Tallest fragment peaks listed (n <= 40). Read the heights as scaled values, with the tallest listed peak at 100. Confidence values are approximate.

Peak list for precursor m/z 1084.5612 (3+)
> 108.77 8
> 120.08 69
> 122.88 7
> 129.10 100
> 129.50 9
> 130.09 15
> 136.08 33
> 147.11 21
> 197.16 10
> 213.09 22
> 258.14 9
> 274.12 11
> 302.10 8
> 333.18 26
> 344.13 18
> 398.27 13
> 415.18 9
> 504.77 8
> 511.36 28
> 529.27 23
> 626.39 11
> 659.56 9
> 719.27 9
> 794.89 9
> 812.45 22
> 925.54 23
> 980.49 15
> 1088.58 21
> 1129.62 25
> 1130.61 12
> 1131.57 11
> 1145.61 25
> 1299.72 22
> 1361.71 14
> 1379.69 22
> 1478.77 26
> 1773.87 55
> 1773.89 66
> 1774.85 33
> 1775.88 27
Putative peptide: KVGLIDADIYGFSVPDMMGITVRPTIEGEK
Match confidence: very likely
Modified residues: none; Intensity explained: 65%; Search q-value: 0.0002; Protein match: Iron-sulfur cluster carrier protein (salA, P50863); Observed mass: 3250.662 Da
Interpreted peaks: 120.08 -> imm. F, 129.10 -> y1-H2O, 130.09 -> y1-NH3, 136.08 -> imm. Y, 147.11 -> y1, 213.09 -> internal-PD, 258.14 -> y2-H2O, 333.18 -> y3, 344.13 -> internal-PDM, 398.27 -> b4, 415.18 -> internal-IDAD, 511.36 -> b5, 626.39 -> b6, 812.45 -> b8, 925.54 -> b9, 980.49 -> y18 2+, 1129.62 -> y10, 1145.61 -> b11, 1299.72 -> y12, 1361.71 -> b13-H2O, 1773.89 -> y16

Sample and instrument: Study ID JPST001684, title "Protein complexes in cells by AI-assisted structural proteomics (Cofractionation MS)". Species: Bacillus subtilis subsp. subtilis str. 168. Conditions of this sample: strain: 168. Enzymatic digestion was performed using trypsin. Acquired on Q Exactive.